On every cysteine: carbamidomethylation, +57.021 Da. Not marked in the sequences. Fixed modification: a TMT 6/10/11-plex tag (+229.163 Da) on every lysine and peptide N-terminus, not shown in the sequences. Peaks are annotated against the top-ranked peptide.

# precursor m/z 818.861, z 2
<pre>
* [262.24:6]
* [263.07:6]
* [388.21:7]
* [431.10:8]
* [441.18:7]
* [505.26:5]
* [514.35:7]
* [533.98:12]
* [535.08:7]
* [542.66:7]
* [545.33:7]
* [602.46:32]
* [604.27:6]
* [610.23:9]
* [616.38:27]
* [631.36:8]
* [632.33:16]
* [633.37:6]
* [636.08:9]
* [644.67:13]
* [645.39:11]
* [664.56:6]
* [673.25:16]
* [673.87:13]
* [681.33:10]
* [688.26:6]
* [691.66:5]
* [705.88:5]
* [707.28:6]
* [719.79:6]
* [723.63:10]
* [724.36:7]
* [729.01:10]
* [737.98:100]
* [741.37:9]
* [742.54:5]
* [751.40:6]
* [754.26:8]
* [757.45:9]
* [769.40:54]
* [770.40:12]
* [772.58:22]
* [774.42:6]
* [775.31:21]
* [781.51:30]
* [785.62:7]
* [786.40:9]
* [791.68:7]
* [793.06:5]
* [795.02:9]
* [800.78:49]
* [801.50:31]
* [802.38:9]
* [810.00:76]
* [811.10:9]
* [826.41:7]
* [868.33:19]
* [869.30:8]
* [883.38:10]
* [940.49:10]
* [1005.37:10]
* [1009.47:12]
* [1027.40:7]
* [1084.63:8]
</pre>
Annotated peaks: y7 at 610.23, y9 +GS at 754.26, y11 +GG at 868.33, y12 +H at 1005.37, b3 +GGS at 431.10, b5 +GG at 545.33, b6 +S at 632.33, b7 +H at 769.40, b8 +G at 826.41, b9 +G at 883.38, b10 +G at 940.49, b11 +S at 1027.40, b12 +G at 1084.63, b13^2 +F at 616.38, b16^2 +GGE at 737.98, b17^2 +S at 781.51, y5-18 at 388.21, b7-18 at 751.40, b11-18 at 1009.47, a7 at 741.37, p-18^2 at 810.00, b6 iso1 at 633.37, b7 iso1 at 770.40, y11 iso1 at 869.30
Best match: GGSGGSHGGGSGFGGESG
P(correct): 99%
Formula: C62[13C]4H98N21[15N]O27 | Monoisotopic mass: 1635.7076 Da | Explained intensity: 52% | Bond coverage: 12 of 17 | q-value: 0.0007 | Organism: Homo sapiens | Precursor neutral mass: 1635.707 Da | Specificity: one end was not made by the enzyme | Residues whose order the peaks leave open: G1-S3, G14-E16

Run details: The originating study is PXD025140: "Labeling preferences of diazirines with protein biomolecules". The origin of the sample is Homo sapiens. Conditions of this sample: strain: SK-N-SH; material: cells; extract: streptavidin enrichment of probe-labelled proteins, tryptic peptides; fraction: fraction 1. The digesting enzyme was trypsin. Instrument: Orbitrap Fusion; fragmentation: CID. Fragments were measured at unit resolution, so match them within 0.5 m/z.